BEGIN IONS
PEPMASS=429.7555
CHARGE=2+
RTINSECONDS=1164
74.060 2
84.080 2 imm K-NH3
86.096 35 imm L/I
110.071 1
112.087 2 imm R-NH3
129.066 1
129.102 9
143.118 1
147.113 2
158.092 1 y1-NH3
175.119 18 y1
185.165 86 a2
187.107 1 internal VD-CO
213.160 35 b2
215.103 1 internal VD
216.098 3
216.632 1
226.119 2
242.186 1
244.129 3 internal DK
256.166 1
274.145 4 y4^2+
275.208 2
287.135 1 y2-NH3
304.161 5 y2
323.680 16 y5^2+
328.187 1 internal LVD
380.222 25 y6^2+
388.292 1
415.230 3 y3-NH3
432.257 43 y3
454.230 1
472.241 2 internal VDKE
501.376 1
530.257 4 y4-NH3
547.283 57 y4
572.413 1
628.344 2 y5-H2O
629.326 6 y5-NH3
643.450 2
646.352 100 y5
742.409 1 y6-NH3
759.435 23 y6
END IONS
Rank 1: VLVDKER (confident, 99%)
Formula: C37H67N11O12
Monoisotopic mass: 857.4971 Da
Precursor mass error: -0.7 ppm
Intensity explained: 94%
Backbone bonds with an ion: 6 of 6
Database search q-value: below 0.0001
Organism: Prevotella intermedia
Residues whose order the peaks leave open: none
Likely interfering peptide: TNAAIIKK, charge 2, m/z 429.77; its peaks: y1 (147.113) | b2 (216.098) | y2 (275.208) | y3 (388.292) | y4 (501.376) | y5 (572.413) | y6 (643.450)

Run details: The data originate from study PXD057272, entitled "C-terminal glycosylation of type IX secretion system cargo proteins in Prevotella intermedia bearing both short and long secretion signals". The biological source of the sample is Prevotella intermedia ATCC 25611 = DSM 20706. Conditions of this sample: strain: ATCC 25611; medium: brain-heart infusion and tryptic soy broth with hemin, vitamin K and cysteine; time: 24 h growth. The proteins underwent trypsin digestion. Mass spectrometer used: Orbitrap Fusion Lumos.